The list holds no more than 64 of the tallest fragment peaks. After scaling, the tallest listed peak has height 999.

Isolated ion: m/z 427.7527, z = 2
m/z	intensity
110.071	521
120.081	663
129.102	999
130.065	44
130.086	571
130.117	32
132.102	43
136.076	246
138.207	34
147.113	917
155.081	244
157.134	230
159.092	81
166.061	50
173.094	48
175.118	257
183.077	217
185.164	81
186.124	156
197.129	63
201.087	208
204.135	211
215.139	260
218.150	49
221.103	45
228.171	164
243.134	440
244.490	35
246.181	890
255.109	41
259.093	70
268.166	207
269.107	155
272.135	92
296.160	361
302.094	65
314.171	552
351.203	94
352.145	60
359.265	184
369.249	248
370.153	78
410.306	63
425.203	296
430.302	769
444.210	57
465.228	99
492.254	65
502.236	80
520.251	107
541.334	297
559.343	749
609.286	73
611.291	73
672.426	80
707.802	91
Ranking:
- (pyro)-QALEAIVK (prob. 0.99)
Theoretical neutral mass: 853.4909 Da | Bond coverage: 6 of 7 | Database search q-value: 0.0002 | Protein: GTP cyclohydrolase 1 (LOC552075, A0A7M7RCS3) | Protein positions: 44-51 | Precursor neutral mass: 853.491 Da
Peak labels:
y1	147.113
y2	246.181
y3	359.265
y4	430.302
y5	559.343
y6	672.426
b2	183.077
b3	296.160
b4	425.203
y1-H2O	129.102
y1-NH3	130.086
y2-H2O	228.171
y5-H2O	541.334
a2	155.081
a3	268.166
int EA-CO	173.094
int EA	201.087
int LE-CO	215.139
int LE	243.134
int ALE	314.171

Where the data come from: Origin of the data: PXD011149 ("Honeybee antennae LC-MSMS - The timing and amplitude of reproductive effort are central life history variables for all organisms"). Derived from Apis mellifera. Protein digestion was performed with trypsin. MS/MS acquired on Q Exactive.